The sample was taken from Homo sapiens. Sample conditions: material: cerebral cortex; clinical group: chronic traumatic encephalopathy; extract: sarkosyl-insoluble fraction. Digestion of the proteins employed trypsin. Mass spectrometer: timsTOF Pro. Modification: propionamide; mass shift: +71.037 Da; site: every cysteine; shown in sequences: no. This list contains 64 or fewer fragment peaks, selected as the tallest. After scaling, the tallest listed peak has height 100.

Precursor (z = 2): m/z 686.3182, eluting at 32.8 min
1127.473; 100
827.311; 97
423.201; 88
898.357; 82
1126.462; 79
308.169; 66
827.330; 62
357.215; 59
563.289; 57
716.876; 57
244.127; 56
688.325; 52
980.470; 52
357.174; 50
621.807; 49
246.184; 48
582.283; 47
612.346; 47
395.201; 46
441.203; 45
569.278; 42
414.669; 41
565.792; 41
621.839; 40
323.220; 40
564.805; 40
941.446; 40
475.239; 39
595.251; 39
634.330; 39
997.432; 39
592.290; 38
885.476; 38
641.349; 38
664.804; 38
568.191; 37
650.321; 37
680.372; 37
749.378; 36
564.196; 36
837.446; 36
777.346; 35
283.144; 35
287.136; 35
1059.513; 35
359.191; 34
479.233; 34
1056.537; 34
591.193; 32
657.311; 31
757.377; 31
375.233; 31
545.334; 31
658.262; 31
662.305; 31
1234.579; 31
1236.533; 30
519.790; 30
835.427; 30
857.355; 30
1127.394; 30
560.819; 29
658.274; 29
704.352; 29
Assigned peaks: 246.184 [y(2)], 545.334 [y(5)], 1234.579 [y(12)], 308.169 [b(3)], 423.201 [b(4)], 827.311 [b(8)], 898.357 [b(9)], 997.432 [b(10)], 1126.462 [b(11)], 357.215 [y(3)-H2O], 1127.473 [b(11) M+1]
First choice: HGIDDSSDAVEVK
Posterior probability: 0.90
Chemical formula: C56H90N16O24 | Precursor mass error: -7.0 ppm | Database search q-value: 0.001 | Source protein: Brevican core protein (BCAN, Q96GW7) | Location: 141-153